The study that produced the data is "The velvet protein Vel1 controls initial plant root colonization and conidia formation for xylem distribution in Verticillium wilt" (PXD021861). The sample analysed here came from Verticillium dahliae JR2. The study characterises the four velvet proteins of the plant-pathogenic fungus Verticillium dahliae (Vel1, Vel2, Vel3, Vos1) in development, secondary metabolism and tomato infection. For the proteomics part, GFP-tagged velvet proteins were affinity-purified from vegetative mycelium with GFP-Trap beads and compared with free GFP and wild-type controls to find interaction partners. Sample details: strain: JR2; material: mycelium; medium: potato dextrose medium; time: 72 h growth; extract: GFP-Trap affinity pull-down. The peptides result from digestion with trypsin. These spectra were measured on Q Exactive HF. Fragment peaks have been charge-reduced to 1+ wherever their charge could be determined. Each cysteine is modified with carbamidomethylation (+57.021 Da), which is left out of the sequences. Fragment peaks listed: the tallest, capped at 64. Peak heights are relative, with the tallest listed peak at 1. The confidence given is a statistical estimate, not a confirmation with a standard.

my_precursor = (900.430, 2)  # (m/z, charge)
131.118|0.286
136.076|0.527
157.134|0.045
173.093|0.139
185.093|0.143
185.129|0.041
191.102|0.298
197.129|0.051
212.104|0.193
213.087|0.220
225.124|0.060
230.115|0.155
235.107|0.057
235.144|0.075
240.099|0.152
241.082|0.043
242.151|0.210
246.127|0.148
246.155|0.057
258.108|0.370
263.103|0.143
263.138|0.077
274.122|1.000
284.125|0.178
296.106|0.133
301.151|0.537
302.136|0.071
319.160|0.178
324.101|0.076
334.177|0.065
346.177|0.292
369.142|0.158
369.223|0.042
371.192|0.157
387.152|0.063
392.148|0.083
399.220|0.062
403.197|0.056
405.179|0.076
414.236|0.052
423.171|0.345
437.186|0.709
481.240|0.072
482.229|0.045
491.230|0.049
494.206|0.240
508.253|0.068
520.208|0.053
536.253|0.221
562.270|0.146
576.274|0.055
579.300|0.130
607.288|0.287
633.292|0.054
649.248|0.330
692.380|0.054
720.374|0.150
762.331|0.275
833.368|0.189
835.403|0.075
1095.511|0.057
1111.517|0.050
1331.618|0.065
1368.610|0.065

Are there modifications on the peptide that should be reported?
No, nothing to report.

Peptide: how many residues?
Residue count: 15.

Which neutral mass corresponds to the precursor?
In daltons, 1798.845, from (m/z − 1.00728) × 2.

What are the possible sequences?
LCYVALDFEQEIQTA 0.99

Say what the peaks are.
* 136.076 = Imm-Y
* 157.134 = internal AL-CO
* 173.093 = y2-H2O
* 185.129 = internal AL
* 191.102 = y2
* 212.104 = internal QT-H2O
* 230.115 = internal QT
* 235.107 = internal DF-CO
* 235.144 = internal YV-CO
* 240.099 = internal EQ-H2O
* 242.151 = internal IQ
* 246.127 = a2
* 258.108 = internal EQ
* 263.103 = internal DF
* 263.138 = internal YV
* 274.122 = b2
* 296.106 = internal CY-CO
* 301.151 = y3-H2O
* 302.136 = y3-NH3
* 319.160 = y3
* 324.101 = internal CY
* 334.177 = internal YVA
* 369.142 = internal EQE-H2O
* 371.192 = internal QEI
* 387.152 = internal EQE
* 392.148 = internal DFE
* 399.220 = internal VALD
* 405.179 = internal FEQ
* 414.236 = y4-H2O
* 423.171 = internal CYV
* 437.186 = b3
* 494.206 = internal CYVA
* 536.253 = b4
* 607.288 = b5
* 692.380 = a6
* 720.374 = b6
* 835.403 = b7
* 1111.517 = b9
* 1368.610 = b11

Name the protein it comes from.
Actin (VDGE_20590, A0A444S7D1), residues 216 to 230 (shared; other genes: 1).

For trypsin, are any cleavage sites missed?
None present.